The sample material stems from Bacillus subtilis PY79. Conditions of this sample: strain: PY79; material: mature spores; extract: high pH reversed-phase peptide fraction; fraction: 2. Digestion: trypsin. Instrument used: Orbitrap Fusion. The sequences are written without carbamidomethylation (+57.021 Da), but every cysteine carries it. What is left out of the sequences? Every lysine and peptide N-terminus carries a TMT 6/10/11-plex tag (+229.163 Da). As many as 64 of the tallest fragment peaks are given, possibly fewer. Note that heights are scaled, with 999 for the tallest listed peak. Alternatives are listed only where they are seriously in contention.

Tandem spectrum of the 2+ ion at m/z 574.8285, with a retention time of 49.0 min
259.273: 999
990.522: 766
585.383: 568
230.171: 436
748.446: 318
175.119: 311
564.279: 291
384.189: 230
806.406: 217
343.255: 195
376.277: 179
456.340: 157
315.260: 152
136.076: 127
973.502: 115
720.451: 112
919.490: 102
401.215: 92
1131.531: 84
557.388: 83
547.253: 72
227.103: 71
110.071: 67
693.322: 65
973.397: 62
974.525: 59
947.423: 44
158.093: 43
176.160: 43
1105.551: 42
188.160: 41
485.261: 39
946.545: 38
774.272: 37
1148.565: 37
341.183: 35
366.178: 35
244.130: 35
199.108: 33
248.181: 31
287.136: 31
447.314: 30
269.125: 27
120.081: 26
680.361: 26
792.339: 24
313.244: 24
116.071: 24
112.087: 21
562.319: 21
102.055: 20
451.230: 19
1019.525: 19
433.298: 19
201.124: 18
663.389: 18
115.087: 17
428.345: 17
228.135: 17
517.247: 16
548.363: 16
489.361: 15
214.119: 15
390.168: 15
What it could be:
* ILEYPER | 99%
PTMs: only the fixed ones; Elemental formula: C50[13C]4H86N11[15N]O15; Calculated monoisotopic mass: 1147.6440 Da; Precursor error: -1.4 ppm; Share of listed intensity explained: 53%; Backbone bonds with an ion: 5 of 6; Protein match: UvrABC system protein A (uvrA, O34863); Order not shown by the fragments: P5-E6
Marked peaks:
175.119 y1
401.215 y3
564.279 y4
693.322 y5
806.406 y6
343.255 b1
456.340 b2
585.383 b3
748.446 b4
158.093 y1-NH3
287.136 y2-NH3
384.189 y3-NH3
547.253 y4-NH3
315.260 a1
428.345 a2
557.388 a3
720.451 a4
199.108 PE-CO internal
227.103 PE internal
390.168 EYP internal
102.055 immonium E
112.087 immonium R-NH3
136.076 immonium Y
230.171 intact tag